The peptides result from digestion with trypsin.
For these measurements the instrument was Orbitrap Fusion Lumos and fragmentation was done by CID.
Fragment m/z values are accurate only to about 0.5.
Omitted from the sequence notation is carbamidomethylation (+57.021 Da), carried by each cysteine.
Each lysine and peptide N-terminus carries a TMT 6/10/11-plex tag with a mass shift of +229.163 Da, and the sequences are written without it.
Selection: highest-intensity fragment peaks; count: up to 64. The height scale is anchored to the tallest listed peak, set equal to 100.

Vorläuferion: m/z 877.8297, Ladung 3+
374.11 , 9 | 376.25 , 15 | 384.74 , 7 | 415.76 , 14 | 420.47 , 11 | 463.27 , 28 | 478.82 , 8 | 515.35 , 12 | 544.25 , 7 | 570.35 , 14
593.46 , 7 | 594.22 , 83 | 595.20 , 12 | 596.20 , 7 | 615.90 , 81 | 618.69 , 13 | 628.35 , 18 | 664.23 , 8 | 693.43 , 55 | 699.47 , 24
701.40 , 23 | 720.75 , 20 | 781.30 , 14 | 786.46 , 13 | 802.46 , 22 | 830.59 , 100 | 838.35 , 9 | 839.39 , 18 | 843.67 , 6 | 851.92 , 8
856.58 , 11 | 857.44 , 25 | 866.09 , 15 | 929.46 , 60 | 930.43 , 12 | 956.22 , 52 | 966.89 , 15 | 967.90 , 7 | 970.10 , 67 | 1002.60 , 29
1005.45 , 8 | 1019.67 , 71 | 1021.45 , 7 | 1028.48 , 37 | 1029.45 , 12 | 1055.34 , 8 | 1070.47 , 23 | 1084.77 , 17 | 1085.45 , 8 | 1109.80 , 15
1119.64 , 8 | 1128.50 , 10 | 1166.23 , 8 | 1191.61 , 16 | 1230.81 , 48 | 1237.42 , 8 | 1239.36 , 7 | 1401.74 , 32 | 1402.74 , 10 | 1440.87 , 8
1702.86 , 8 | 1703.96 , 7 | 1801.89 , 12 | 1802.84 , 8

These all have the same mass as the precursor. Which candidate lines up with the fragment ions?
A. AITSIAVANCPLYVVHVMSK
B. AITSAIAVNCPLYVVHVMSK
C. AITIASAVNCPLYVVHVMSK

Result: C, AITIASAVNCPLYVVHVMSK. The matched b and y ions number 28 for A, 29 for B and 33 for C.

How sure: 99%
Annotation: y1 = 376.25; y5++ = 415.76; y2 = 463.27; b8++ = 478.82; b3 = 515.35; y3 = 594.22; y3 isotope = 595.20; b10++ = 615.90; b4 = 628.35; b11++ = 664.23; y4 = 693.43; b5 = 699.47; y10++ = 701.40; b12++ = 720.75; y11++ = 781.30; b6 = 786.46; b13++ = 802.46; y5 = 830.59; y12++ = 838.35; b7-H2O = 839.39; b14++ = 851.92; b7 = 857.44; y6 = 929.46; y6 isotope = 930.43; y15++ = 966.89; b16++ = 970.10; y16++ = 1002.60; b17++ = 1019.67; y7 = 1028.48; y7 isotope = 1029.45; b9 = 1070.47; b18++ = 1085.45; y18++ = 1109.80; b19-H2O++ = 1119.64; b19++ = 1128.50; y19++ = 1166.23; y8 = 1191.61; b10 = 1230.81; y10 = 1401.74; y10 isotope = 1402.74; b12 = 1440.87; b14 = 1702.86; b14 isotope = 1703.96; b15 = 1801.89; b15 isotope = 1802.84